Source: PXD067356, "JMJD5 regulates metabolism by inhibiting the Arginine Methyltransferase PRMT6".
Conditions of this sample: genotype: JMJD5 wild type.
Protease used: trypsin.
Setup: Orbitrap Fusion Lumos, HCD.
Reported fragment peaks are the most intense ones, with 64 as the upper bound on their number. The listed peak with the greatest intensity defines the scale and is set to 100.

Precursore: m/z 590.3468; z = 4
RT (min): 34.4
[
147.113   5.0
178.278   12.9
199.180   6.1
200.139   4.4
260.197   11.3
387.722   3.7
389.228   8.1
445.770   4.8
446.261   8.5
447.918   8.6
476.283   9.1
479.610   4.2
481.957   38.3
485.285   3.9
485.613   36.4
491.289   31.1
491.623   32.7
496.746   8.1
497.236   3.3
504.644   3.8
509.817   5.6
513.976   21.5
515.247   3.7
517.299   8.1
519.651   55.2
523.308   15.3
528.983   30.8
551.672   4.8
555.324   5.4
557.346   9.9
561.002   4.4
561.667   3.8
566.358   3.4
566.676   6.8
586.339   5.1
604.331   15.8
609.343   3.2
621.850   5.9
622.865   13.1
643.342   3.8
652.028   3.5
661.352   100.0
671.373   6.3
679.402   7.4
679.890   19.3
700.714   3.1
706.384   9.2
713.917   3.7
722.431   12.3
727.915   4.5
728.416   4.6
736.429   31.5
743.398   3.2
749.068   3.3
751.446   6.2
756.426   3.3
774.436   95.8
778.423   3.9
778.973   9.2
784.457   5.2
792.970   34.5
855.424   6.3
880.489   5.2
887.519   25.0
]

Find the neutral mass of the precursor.
2357.358 Da, where the mass equals 4 times (m/z − 1.00728).

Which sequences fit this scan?
RVIHRDIKPENLLLGSAGELK, 99%

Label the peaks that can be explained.
147.11: y1; 260.20: y2; 446.26: y4; 517.30: y5; 604.33: y6; 661.35: y7; 774.44: y8; 387.72: y8^2; 887.52: y9; 389.23: b6^2; 445.77: b7^2; 509.82: b8^2; 622.87: b10^2; 679.89: b11^2; 736.43: b12^2; 491.29: b12^3; 792.97: b13^2; 528.98: b13^3; 566.68: b14^3; 643.34: y7-18; 756.43: y8-18; 671.37: b11-17^2; 727.92: b12-17^2; 784.46: b13-17^2; 491.62: b12^3+i; 728.42: b12-17^2+i
Apparently also in the isolation window: RVVAEPVELAQEFRK (3+), giving 555.32: b5; 751.45: b7; 778.42: y6; 880.49: b8